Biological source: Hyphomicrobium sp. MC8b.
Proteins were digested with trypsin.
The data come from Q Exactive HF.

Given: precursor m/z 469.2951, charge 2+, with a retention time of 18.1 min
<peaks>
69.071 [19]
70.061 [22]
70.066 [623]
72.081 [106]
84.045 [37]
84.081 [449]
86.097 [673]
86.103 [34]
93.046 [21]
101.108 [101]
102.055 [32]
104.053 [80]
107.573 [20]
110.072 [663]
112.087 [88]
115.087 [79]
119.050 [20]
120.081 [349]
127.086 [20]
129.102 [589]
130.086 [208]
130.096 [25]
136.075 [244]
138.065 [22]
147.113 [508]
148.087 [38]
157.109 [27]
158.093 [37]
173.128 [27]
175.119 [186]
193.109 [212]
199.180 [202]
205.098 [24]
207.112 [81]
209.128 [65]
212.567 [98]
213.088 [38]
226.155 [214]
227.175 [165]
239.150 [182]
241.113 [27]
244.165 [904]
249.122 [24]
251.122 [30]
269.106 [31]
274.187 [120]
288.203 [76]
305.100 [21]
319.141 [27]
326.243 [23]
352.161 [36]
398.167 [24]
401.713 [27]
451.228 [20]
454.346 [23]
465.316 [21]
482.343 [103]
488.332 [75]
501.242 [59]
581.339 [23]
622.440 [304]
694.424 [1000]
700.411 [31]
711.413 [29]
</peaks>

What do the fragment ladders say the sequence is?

The precursor is at m/z 469.2951, its charge is 2+, and its neutral mass is 936.576 Da.

y series, C-terminal end first, starting from the mass of water plus a proton (19.018):
y1 147.113: +128.095 = K
y2 244.165: +97.052 = P
y(n) 711.413: +467.248 = residues not identified by this step
Gap from the last y ion to MH+: 226.17 = maybe L/I + L/I

b ladder, read from the N-terminal end, beginning with a proton (1.007):
b2 227.175: +226.168 = maybe L/I + L/I
b3 326.243: +99.068 = V
b4 482.343: +156.100 = R
b6 694.424: +212.081 = a gap that may be D + P (this step gives no order)
Last b -> MH+ - H2O (whole peptide): 225.15 = a gap that may be K + P (this step gives no order)

Result: [226.168]VR[212.081]PK, incomplete where a mass is shown.

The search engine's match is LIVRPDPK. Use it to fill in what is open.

LI accounts for the 226.168 gap (calc. 226.168).
PD accounts for the 212.081 gap (calc. 212.080).
Total: 936.576 Da calculated, 936.576 Da from the precursor.

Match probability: 95%
Fragment annotation: b6 694.424; y2 244.165; imm(L/I) 86.097; imm(P) 70.066; y1-18 129.102; y1 147.113; imm(K-17) 84.081; y2-18 226.155; y1-17 130.086; a2 199.180; b2 227.175; imm(V) 72.081; b4 482.343; imm(K) 101.108; imm(R-17) 112.087; internal PD 213.088; y6 711.413; b3 326.243; a4 454.346; b4-17 465.316